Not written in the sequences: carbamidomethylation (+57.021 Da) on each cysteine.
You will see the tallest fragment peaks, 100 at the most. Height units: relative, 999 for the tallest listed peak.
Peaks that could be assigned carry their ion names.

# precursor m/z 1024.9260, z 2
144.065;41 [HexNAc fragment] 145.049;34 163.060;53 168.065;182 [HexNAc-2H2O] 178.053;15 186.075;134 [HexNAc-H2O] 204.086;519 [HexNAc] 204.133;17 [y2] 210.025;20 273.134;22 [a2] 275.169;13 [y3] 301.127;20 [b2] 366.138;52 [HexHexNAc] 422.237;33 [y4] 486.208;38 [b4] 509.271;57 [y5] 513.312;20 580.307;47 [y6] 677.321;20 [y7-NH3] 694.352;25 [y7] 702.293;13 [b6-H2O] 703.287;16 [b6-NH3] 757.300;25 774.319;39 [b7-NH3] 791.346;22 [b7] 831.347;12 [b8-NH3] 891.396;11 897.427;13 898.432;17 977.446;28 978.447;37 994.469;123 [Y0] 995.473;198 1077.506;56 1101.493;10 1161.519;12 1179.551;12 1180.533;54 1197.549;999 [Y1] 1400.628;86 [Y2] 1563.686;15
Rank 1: NWN(+1054.37)ASFAGK
Posterior probability: 90%
Other contenders: n/a
Modifications: an N-glycan of composition HexNAc2Hex4 on N3 | Formula: C85H129N15O43 | Mass error: +0.3 ppm | Matched intensity: 80% | Species: Homo sapiens | Observed mass: 2047.837 Da | Stretches of unproven order: N1-W2, G8-K9

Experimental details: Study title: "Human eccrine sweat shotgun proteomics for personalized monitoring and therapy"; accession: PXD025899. Material from Homo sapiens was analysed. Recorded for this sample: material: eccrine sweat; clinical group: healthy. The proteins were cleaved with trypsin. Acquisition instrument: Q Exactive Plus. Charge deconvolution was applied to those fragments whose charge was readable.